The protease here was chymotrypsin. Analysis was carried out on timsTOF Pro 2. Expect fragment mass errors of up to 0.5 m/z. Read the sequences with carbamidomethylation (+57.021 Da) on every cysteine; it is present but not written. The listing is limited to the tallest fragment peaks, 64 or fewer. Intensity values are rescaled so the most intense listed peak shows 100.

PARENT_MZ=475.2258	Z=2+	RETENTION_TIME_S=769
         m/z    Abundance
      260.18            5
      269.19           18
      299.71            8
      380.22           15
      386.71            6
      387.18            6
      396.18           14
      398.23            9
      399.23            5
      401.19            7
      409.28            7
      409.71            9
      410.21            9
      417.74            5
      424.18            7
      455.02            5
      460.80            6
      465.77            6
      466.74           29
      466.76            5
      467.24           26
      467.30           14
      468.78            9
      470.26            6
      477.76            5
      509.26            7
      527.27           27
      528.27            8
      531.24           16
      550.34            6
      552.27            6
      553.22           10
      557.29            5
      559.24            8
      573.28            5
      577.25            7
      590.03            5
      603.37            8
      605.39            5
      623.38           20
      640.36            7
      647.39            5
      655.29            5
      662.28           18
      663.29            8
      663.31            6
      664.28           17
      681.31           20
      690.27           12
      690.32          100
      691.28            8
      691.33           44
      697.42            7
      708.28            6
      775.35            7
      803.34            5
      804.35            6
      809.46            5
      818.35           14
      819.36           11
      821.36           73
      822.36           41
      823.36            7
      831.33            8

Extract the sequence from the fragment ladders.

The precursor m/z of 475.2258 at charge 2+ translates to a neutral mass of 948.437 Da.

y ions: C-terminus first, starting mass water plus a proton (19.018):
y2 269.19: +250.17 = a gap that could be H + L/I, or S + Y
y3 398.23: +129.04 = E
y4 527.27: +129.04 = E
y5 690.32: +163.05 = Y
y6 821.36: +131.04 = M
Difference between MH+ and the last y ion: 128.08 = K/Q

Reading from the N-terminal end, the b series starts at a proton (1.007):
b2 260.18: +259.17 = a gap that could be C(+57.02) + V, or K/Q + M
b4 552.27: +292.09 = a gap that could be E + Y
b5 681.31: +129.04 = E
b6 818.35: +137.04 = H
Final b -> MH+ less water: 113.08 = L/I

Assigned peptide KMYEEHL, theoretical mass 948.438 Da. Caveat: nothing in these steps tells L from I or K from Q.

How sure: very strong, 99%
Peak annotations: y5 690.32, y6 821.36, y6 iso1 822.36, y4 527.27, b5 681.31, y2 269.19, b5-NH3 664.28, y3-H2O 380.22, b6 818.35, y3 398.23, b6^2 409.71, y4 iso1 528.27, y5 iso1 691.28, y4-H2O 509.26, b4 552.27, y6-H2O 803.34, b2 260.18